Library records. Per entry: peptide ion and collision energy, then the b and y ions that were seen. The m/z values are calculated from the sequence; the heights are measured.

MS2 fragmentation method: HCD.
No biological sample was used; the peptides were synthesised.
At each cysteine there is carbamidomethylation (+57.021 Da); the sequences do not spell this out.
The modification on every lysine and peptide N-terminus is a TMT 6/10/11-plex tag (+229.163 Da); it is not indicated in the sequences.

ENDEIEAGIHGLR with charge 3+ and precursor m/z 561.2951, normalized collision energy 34
175.119; 90 <y(1)> / 241.645; 340 <y(4)^2> / 288.203; 20 <y(2)> / 298.187; 50 <y(5)^2> / 326.698; 120 <y(6)^2> /
345.224; 270 <y(3)> / 359.213; 30 <b(1)> / 362.217; 210 <y(7)^2> / 426.738; 70 <y(8)^2> / 473.256; 70 <b(2)> /
482.283; 440 <y(4)> / 483.280; 110 <y(9)^2> / 588.283; 440 <b(3)> / 595.367; 90 <y(5)> / 652.389; 420 <y(6)> /
669.330; 20 <b(10)^2> / 697.841; 10 <b(11)^2> / 717.325; 999 <b(4)> / 723.426; 450 <y(7)> / 830.409; 280 <b(5)> /
852.469; 350 <y(8)> / 959.452; 130 <b(6)> / 965.553; 40 <y(9)> / 1030.489; 30 <b(7)> / 1087.510; 110 <b(8)> /
1200.595; 30 <b(9)>

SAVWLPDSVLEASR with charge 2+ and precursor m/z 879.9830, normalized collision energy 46
175.119; 360 <y(1)> / 262.151; 70 <y(2)> / 317.202; 629 <b(1)> / 333.188; 240 <y(3)> / 388.239; 999 <b(2)> /
462.231; 50 <y(4)> / 487.308; 819 <b(3)> / 575.315; 50 <y(5)> / 673.387; 380 <b(4)> / 674.383; 100 <y(6)> /
761.415; 300 <y(7)> / 786.471; 180 <b(5)> / 876.442; 20 <y(8)> / 973.495; 80 <y(9)> / 998.551; 20 <b(7)> /
1085.583; 10 <b(8)> / 1086.579; 20 <y(10)> / 1272.658; 10 <y(11)>

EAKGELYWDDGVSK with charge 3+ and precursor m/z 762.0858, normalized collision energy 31
359.213; 150 <b(1)> / 376.276; 320 <y(1)> / 394.258; 120 <b(3)^2> / 422.768; 50 <b(4)^2> / 430.250; 60 <b(2)> /
463.308; 689 <y(2)> / 487.290; 729 <b(5)^2> / 518.269; 10 <y(7)^2> / 543.832; 619 <b(6)^2> / 562.376; 120 <y(3)> /
619.398; 979 <y(4)> / 625.363; 999 <b(7)^2> / 718.403; 350 <b(8)^2> / 734.425; 679 <y(5)> / 775.916; 839 <b(9)^2> /
787.508; 40 <b(3)> / 833.430; 889 <b(10)^2> / 849.452; 589 <y(6)> / 861.941; 300 <b(11)^2> / 911.475; 240 <b(12)^2> /
928.004; 40 <y(12)^2> / 954.991; 90 <b(13)^2> / 963.522; 130 <y(13)^2> / 973.572; 100 <b(5)> / 1035.531; 440 <y(7)> /
1086.656; 110 <b(6)> / 1198.594; 200 <y(8)> / 1249.719; 130 <b(7)> / 1311.678; 110 <y(9)> / 1435.799; 20 <b(8)> /
1497.742; 30 <y(11)> / 1550.826; 30 <b(9)> / 1665.852; 40 <b(10)>

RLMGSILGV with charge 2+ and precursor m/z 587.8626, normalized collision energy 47
118.086; 360 <y(1)> / 175.108; 450 <y(2)> / 344.212; 180 <b(4)^2> / 386.271; 380 <b(1)> / 387.728; 999 <b(5)^2> /
444.270; 190 <b(6)^2> / 499.355; 60 <b(2)> / 500.812; 50 <b(7)^2> / 630.396; 80 <b(3)> / 687.417; 210 <b(4)> /
774.449; 779 <b(5)> / 887.533; 150 <b(6)>

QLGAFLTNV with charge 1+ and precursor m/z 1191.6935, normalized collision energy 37
232.129; 20 <y(2)> / 358.229; 999 <b(1)> / 471.313; 360 <b(2)> / 528.334; 659 <b(3)> / 599.371; 849 <b(4)> /
746.440; 509 <b(5)> / 859.524; 150 <b(6)> / 960.572; 50 <b(7)> / 1074.615; 20 <b(8)>

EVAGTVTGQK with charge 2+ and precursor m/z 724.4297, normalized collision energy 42
359.213; 999 <b(1)> / 376.276; 430 <y(1)> / 458.281; 559 <b(2)> / 504.334; 120 <y(2)> / 529.318; 280 <b(3)> /
561.356; 330 <y(3)> / 586.340; 260 <b(4)> / 662.403; 380 <y(4)> / 687.387; 460 <b(5)> / 761.472; 140 <y(5)> /
786.456; 150 <b(6)> / 887.504; 110 <b(7)> / 919.541; 210 <y(7)> / 944.525; 60 <b(8)> / 990.578; 160 <y(8)> /
1072.584; 40 <b(9)> / 1089.646; 110 <y(9)>

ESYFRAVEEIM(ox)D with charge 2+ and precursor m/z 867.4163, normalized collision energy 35
281.080; 160 <y(2)> / 359.213; 200 <b(1)> / 446.245; 60 <b(2)> / 492.261; 70 <b(6)^2> / 541.795; 50 <b(7)^2> /
606.317; 300 <b(8)^2> / 609.308; 100 <b(3)> / 670.838; 999 <b(9)^2> / 727.380; 380 <b(10)^2> / 756.377; 80 <b(4)> /
800.898; 110 <b(11)^2> / 1211.626; 40 <b(8)> / 1340.668; 90 <b(9)> / 1453.752; 40 <b(10)>

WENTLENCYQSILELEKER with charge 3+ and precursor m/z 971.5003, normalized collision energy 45
175.119; 400 <y(1)> / 304.162; 60 <y(2)> / 331.213; 60 <y(3)^2> / 416.250; 440 <b(1)> / 452.277; 40 <y(5)^2> /
545.292; 539 <b(2)> / 573.340; 20 <y(7)^2> / 659.335; 609 <b(3)> / 661.419; 170 <y(3)> / 673.398; 20 <y(9)^2> /
760.383; 999 <b(4)> / 790.462; 60 <y(4)> / 873.467; 430 <b(5)> / 903.546; 160 <y(5)> / 1002.509; 390 <b(6)> /
1032.589; 110 <y(6)> / 1116.552; 200 <b(7)> / 1145.673; 130 <y(7)> / 1258.757; 50 <y(8)> / 1276.583; 30 <b(8)> /
1345.789; 120 <y(9)> / 1439.646; 10 <b(9)> / 1473.847; 20 <y(10)> / 1636.911; 10 <y(11)>

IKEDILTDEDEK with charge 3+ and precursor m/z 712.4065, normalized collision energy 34
343.254; 40 <b(1)> / 350.760; 30 <b(2)^2> / 376.276; 100 <y(1)> / 415.281; 60 <b(3)^2> / 472.794; 999 <b(4)^2> /
505.318; 200 <y(2)> / 529.337; 230 <b(5)^2> / 585.879; 270 <b(6)^2> / 620.345; 90 <y(3)> / 636.402; 90 <b(7)^2> /
693.916; 250 <b(8)^2> / 749.388; 120 <y(4)> / 758.437; 50 <b(9)^2> / 815.951; 110 <b(10)^2> / 864.415; 90 <y(5)> /
880.472; 20 <b(11)^2> / 896.983; 30 <y(11)^2> / 944.582; 30 <b(4)> / 965.462; 110 <y(6)> / 1057.666; 10 <b(5)> /
1078.547; 40 <y(7)> / 1170.750; 10 <b(6)> / 1191.631; 60 <y(8)>

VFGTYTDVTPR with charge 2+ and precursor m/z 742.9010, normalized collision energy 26
175.119; 100 <y(1)> / 272.172; 110 <y(2)> / 329.239; 420 <b(1)> / 373.219; 50 <y(3)> / 472.288; 999 <y(4)> /
476.307; 130 <b(2)> / 533.328; 40 <b(3)> / 587.315; 30 <y(5)> / 634.376; 90 <b(4)> / 688.362; 40 <y(6)> /
797.440; 60 <b(5)> / 851.426; 40 <y(7)> / 898.487; 40 <b(6)> / 952.473; 40 <y(8)> / 1009.495; 160 <y(9)> /
1013.514; 869 <b(7)> / 1112.583; 120 <b(8)> / 1156.563; 480 <y(10)> / 1213.630; 170 <b(9)> / 1310.683; 40 <b(10)>

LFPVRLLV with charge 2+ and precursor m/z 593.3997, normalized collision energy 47
118.086; 20 <y(1)> / 231.170; 90 <y(2)> / 343.254; 519 <b(1)> / 344.254; 60 <y(3)> / 421.776; 150 <b(5)^2> /
422.276; 40 <y(7)^2> / 478.318; 20 <b(6)^2> / 490.323; 999 <b(2)> / 500.355; 30 <y(4)> / 587.375; 60 <b(3)> /
599.424; 20 <y(5)> / 686.444; 110 <b(4)> / 696.477; 120 <y(6)> / 843.545; 70 <y(7)>